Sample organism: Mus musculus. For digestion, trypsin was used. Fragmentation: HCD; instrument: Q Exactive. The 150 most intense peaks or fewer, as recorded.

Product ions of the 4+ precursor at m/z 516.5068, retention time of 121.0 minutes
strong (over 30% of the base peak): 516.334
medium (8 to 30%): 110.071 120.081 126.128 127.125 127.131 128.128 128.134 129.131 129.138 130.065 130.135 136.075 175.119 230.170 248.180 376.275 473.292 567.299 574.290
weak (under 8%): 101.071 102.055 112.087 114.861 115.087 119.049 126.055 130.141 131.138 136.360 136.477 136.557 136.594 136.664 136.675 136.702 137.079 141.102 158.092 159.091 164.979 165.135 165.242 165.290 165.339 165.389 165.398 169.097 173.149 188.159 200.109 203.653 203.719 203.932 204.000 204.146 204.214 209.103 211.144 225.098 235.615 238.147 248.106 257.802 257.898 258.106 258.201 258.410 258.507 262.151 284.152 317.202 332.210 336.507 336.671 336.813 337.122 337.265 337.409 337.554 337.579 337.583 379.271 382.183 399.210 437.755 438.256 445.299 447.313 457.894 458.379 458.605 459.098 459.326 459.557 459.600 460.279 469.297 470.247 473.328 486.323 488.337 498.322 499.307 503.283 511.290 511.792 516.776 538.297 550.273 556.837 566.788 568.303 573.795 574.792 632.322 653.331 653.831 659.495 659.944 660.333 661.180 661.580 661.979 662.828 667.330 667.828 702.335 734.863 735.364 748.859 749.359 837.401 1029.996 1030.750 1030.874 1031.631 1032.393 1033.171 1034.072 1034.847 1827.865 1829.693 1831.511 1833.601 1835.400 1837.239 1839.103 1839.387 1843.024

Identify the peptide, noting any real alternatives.
[+229.1629]-SWEPFRDWYPAHSR (0.99)

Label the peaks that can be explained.
102.055 imm E, 110.071 imm H, 112.087 imm R-NH3, 120.081 imm F, 126.128 reporter ion, 127.125 reporter ion, 127.131 reporter ion, 128.128 reporter ion, 128.134 reporter ion, 129.131 reporter ion, 129.138 reporter ion, 130.135 reporter ion, 130.141 reporter ion, 131.138 reporter ion, 136.075 imm Y, 158.092 y1-NH3, 159.091 imm W, 175.119 y1, 200.109 y3 2+, 230.170 tag ion, 262.151 y2, 284.152 y5 2+, 317.202 b1, 382.183 y3-NH3, 399.210 y3, 470.247 y4, 503.283 b2, 550.273 y5-NH3, 567.299 y5, 568.303 y5 iso1, 574.290 b7 2+, 574.792 b7 2+ iso1, 632.322 b3, 667.330 b8 2+, 667.828 b8 2+ iso1, 702.335 internal-PFRDW, 748.859 b9 2+, 749.359 b9 2+ iso1

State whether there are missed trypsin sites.
The missed-cleavage count is 1, with no cut after R6.

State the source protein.
Heat shock protein beta-1 (Hspb1, P14602), residues 15 to 28.

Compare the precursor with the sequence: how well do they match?
Theory gives m/z 516.5076; the error is then -1.5 ppm.

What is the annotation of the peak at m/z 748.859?
The annotation at m/z 748.859 is b9 2+, which stands for the first 9 residues (SWEPFRDWY), charge 2+.